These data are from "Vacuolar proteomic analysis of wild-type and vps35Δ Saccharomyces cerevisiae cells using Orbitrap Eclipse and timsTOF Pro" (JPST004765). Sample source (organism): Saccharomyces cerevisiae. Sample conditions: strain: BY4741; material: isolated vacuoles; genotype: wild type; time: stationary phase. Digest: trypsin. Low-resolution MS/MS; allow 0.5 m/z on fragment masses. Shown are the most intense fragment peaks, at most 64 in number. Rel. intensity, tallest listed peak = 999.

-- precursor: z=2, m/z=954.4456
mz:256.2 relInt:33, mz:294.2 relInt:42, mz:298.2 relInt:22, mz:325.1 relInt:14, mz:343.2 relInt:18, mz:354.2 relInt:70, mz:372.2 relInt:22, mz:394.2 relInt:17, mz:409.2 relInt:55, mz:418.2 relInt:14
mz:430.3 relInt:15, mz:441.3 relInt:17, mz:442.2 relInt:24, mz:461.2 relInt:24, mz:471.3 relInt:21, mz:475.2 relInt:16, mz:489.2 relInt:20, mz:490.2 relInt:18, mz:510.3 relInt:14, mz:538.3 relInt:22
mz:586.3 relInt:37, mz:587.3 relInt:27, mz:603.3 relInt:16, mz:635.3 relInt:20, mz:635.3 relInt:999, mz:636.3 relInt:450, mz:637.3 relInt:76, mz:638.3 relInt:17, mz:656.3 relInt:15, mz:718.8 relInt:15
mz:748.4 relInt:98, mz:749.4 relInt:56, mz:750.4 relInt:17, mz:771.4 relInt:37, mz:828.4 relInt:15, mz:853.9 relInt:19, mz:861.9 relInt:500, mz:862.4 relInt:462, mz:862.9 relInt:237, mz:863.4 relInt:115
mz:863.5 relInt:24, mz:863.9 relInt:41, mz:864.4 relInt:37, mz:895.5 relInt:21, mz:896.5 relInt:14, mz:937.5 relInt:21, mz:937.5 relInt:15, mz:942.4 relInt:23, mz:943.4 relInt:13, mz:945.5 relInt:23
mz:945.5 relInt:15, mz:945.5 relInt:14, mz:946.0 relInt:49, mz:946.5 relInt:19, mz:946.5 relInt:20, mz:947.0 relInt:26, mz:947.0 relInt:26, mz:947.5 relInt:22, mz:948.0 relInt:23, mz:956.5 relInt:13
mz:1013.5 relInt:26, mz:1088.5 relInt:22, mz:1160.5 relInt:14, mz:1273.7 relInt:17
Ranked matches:
1. GQPASSQDGNAFIPEDFK | 0.90
Mods: none
Molecular formula: C83H122N22O30
Mass error: +3.6 ppm
Share of listed intensity explained: 59%
Observed mass: 1906.877 Da
What each peak is:
mz:256.2 relInt:33 ion:?, mz:294.2 relInt:42 ion:y2, mz:298.2 relInt:22 ion:?, mz:325.1 relInt:14 ion:?, mz:343.2 relInt:18 ion:?, mz:354.2 relInt:70 ion:b4, mz:372.2 relInt:22 ion:?, mz:394.2 relInt:17 ion:?, mz:409.2 relInt:55 ion:y3, mz:418.2 relInt:14 ion:?
mz:430.3 relInt:15 ion:?, mz:441.3 relInt:17 ion:?, mz:442.2 relInt:24 ion:?, mz:461.2 relInt:24 ion:?, mz:471.3 relInt:21 ion:?, mz:475.2 relInt:16 ion:?, mz:489.2 relInt:20 ion:?, mz:490.2 relInt:18 ion:?, mz:510.3 relInt:14 ion:?, mz:538.3 relInt:22 ion:y4
mz:586.3 relInt:37 ion:?, mz:587.3 relInt:27 ion:?, mz:603.3 relInt:16 ion:?, mz:635.3 relInt:20 ion:?, mz:635.3 relInt:999 ion:y5, mz:636.3 relInt:450 ion:y5 iso1, mz:637.3 relInt:76 ion:?, mz:638.3 relInt:17 ion:?, mz:656.3 relInt:15 ion:?, mz:718.8 relInt:15 ion:?
mz:748.4 relInt:98 ion:y6, mz:749.4 relInt:56 ion:y6 iso1, mz:750.4 relInt:17 ion:?, mz:771.4 relInt:37 ion:b8, mz:828.4 relInt:15 ion:b9, mz:853.9 relInt:19 ion:?, mz:861.9 relInt:500 ion:y16^2, mz:862.4 relInt:462 ion:?, mz:862.9 relInt:237 ion:?, mz:863.4 relInt:115 ion:?
mz:863.5 relInt:24 ion:?, mz:863.9 relInt:41 ion:?, mz:864.4 relInt:37 ion:?, mz:895.5 relInt:21 ion:y7, mz:896.5 relInt:14 ion:y7 iso1, mz:937.5 relInt:21 ion:?, mz:937.5 relInt:15 ion:?, mz:942.4 relInt:23 ion:b10, mz:943.4 relInt:13 ion:b10 iso1, mz:945.5 relInt:23 ion:prec-H2O^2
mz:945.5 relInt:15 ion:?, mz:945.5 relInt:14 ion:?, mz:946.0 relInt:49 ion:?, mz:946.5 relInt:19 ion:?, mz:946.5 relInt:20 ion:?, mz:947.0 relInt:26 ion:?, mz:947.0 relInt:26 ion:?, mz:947.5 relInt:22 ion:?, mz:948.0 relInt:23 ion:?, mz:956.5 relInt:13 ion:?
mz:1013.5 relInt:26 ion:b11, mz:1088.5 relInt:22 ion:?, mz:1160.5 relInt:14 ion:b12, mz:1273.7 relInt:17 ion:b13